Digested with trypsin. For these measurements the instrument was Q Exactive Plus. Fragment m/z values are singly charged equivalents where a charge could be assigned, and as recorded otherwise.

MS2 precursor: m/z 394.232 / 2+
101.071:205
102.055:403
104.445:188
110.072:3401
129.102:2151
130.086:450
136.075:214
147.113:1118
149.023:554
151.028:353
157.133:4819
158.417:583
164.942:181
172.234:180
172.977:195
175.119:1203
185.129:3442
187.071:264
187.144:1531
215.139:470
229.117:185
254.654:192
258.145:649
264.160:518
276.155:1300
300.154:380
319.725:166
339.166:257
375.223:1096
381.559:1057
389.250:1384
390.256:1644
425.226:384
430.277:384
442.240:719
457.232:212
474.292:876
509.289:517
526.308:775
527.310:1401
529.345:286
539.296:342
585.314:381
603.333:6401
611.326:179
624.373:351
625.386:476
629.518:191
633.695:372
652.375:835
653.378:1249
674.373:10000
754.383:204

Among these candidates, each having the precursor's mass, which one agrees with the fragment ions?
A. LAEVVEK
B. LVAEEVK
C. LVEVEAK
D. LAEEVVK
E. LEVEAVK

LAEVVEK, choice A. Matched b and y fragment ions: 7 for A, 3 for B, 2 for C, 5 for D and 2 for E.

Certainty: secure, 99%
Peak annotations: 102.055 E immonium | 129.102 y1-H2O | 130.086 y1-NH3 | 147.113 y1 | 157.133 a2 | 185.129 b2 | 229.117 int(EV) | 258.145 y2-H2O | 276.155 y2 | 300.154 int(AEV) | 375.223 y3 | 457.232 int(EVVE) | 474.292 y4 | 603.333 y5 | 674.373 y6